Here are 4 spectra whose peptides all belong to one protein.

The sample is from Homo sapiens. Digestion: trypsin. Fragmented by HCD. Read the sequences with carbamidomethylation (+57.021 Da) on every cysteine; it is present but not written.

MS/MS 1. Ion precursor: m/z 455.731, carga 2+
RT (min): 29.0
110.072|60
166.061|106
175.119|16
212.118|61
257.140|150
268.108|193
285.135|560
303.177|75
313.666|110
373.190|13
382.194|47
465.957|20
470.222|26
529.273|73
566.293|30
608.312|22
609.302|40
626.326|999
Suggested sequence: FHPPEQR
Assignment confidence: high
What each peak is: 110.072 imm. H, 175.119 y1, 257.140 a2, 285.135 b2, 303.177 y2, 313.666 y5++, 373.190 y6-H2O++, 529.273 y4, 608.312 y5-H2O, 609.302 y5-NH3, 626.326 y5

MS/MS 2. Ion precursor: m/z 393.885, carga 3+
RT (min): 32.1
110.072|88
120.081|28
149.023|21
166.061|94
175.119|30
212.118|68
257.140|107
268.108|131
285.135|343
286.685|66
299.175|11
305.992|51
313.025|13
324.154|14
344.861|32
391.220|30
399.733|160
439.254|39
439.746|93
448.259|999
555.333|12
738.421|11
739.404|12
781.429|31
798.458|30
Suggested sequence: FHPPEQRLR
Assignment confidence: very high
What each peak is: 110.072 imm. H, 120.081 imm. F, 175.119 y1, 257.140 a2, 285.135 b2, 286.685 y4++, 299.175 y7+++, 324.154 int(PPE), 344.861 y8+++, 391.220 y6-NH3++, 399.733 y6++, 439.254 y7-H2O++, 439.746 y7-NH3++, 448.259 y7++, 555.333 y4-NH3, 781.429 y6-NH3, 798.458 y6

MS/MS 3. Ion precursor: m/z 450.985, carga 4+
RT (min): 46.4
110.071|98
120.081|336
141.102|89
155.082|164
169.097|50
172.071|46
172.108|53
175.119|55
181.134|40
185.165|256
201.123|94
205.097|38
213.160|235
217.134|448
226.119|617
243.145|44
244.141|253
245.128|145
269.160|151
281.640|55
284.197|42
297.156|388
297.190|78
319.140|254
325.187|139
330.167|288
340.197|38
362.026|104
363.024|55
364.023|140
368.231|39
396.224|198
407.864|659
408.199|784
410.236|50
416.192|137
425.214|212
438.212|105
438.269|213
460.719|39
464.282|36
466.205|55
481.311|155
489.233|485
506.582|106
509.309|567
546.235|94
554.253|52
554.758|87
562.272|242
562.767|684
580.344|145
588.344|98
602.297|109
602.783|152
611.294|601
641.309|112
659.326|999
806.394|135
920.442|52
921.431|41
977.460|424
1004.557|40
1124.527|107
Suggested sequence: VLAPGAAPFGNFPHYSR
Assignment confidence: very high
What each peak is: 110.071 imm. H, 120.081 imm. F, 141.102 int(AP-CO), 155.082 int(PG), 169.097 int(AP), 172.071 int(GN), 175.119 y1, 185.165 a2, 205.097 int(FG), 213.160 b2, 226.119 int(APG), 244.141 y2-H2O, 245.128 y2-NH3, 281.640 y4++, 284.197 b3, 297.156 int(APGA), 319.140 int(FGN), 330.167 y5++, 407.864 y10+++, 408.199 y10+++ isotope, 416.192 int(PFGN), 425.214 y3, 438.269 b5, 460.719 y7++, 466.205 int(FGNF), 481.311 a6, 489.233 y8++, 506.582 y14+++, 509.309 b6, 554.253 y9-NH3++, 562.272 y4, 562.767 y9++, 580.344 b7, 602.783 y10-NH3++, 611.294 y10++, 641.309 y5-H2O, 659.326 y5, 806.394 y6, 920.442 y7, 977.460 y8, 1124.527 y9

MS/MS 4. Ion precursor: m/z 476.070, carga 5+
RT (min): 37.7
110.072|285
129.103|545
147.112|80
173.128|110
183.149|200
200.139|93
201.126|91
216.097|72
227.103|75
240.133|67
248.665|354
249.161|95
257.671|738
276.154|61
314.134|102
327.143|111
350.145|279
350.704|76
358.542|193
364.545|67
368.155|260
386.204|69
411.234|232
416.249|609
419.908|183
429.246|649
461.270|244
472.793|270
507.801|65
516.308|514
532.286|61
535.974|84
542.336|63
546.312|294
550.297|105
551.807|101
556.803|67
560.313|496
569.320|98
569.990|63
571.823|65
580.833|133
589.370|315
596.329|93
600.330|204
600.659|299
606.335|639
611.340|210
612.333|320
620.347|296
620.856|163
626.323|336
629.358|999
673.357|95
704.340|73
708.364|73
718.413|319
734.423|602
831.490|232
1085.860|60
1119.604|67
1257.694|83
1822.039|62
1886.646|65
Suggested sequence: AKQTIETHPIPESLIEKGKEK
Assignment confidence: very high
What each peak is: 110.072 imm. H, 129.103 y1-H2O, 147.112 y1, 200.139 b2, 227.103 int(PE), 276.154 y2, 314.134 int(PES), 350.145 int(ETH-H2O), 350.704 y6-H2O++, 368.155 int(ETH), 411.234 b4-H2O, 416.249 y7++, 419.908 y11+++, 429.246 b4, 461.270 y4, 472.793 y8++, 507.801 y9-NH3++, 516.308 y9++, 542.336 b5, 560.313 b10++, 569.320 y15+++, 571.823 y10-H2O++, 580.833 y10++, 589.370 y5, 600.330 b11-NH3++, 612.333 y16+++, 620.347 y11-H2O++, 629.358 y11++, 673.357 b12++, 708.364 b13-NH3++, 718.413 y6, 734.423 y13++, 831.490 y7, 1119.604 b10, 1257.694 y11

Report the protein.
RNA 5'-monophosphate methyltransferase (BCDIN3D, Q7Z5W3).

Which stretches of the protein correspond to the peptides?
VLAPGAAPFGNFPHYSR (23-39), FHPPEQR (40-46), FHPPEQRLR (40-48), AKQTIETHPIPESLIEKGKEK (264-284).

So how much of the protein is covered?
16%, that is 47 of 292 residues.